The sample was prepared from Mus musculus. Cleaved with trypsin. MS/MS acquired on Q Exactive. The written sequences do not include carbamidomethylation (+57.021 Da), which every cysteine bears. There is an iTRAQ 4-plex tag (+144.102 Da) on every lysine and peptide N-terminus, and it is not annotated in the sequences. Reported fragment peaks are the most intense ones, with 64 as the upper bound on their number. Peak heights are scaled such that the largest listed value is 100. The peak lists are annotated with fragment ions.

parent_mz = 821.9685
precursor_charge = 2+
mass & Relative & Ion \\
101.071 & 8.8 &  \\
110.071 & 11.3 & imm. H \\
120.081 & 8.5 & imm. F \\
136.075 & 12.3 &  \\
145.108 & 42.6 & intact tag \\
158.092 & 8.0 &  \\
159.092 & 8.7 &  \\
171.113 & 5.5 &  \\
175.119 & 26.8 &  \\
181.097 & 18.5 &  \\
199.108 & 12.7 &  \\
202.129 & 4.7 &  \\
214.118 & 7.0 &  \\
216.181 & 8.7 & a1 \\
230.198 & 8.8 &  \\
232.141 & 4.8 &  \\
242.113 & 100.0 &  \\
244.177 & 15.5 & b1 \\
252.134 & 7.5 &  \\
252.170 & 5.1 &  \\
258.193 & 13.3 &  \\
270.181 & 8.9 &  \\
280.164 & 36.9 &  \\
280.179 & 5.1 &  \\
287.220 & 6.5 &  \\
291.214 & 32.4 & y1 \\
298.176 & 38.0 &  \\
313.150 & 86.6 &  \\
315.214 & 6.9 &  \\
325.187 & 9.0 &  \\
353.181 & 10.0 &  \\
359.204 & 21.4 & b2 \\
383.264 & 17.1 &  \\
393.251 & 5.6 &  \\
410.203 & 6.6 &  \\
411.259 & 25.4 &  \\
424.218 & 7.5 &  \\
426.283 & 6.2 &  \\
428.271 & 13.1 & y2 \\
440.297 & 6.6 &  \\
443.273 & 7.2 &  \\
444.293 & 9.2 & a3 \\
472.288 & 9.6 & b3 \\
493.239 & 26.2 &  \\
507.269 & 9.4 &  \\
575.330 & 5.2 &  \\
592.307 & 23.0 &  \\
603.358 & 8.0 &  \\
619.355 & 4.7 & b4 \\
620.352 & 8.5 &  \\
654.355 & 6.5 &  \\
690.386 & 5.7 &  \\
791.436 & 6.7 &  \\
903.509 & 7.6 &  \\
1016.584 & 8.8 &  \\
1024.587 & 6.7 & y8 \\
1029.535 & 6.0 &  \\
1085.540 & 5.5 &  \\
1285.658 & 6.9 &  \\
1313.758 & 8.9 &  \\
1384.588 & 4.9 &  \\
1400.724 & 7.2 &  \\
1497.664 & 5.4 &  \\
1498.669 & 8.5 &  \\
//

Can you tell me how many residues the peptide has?
Number of residues: 12.

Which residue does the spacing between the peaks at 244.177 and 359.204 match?
The gap comes to 115.027. The residue that fits is aspartate (D), residue mass 115.027.

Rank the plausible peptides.
VDLFPTDIGLHK (0.90)

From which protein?
Protein-glutamine gamma-glutamyltransferase 2 (Tgm2, P21981), residues 651 to 662.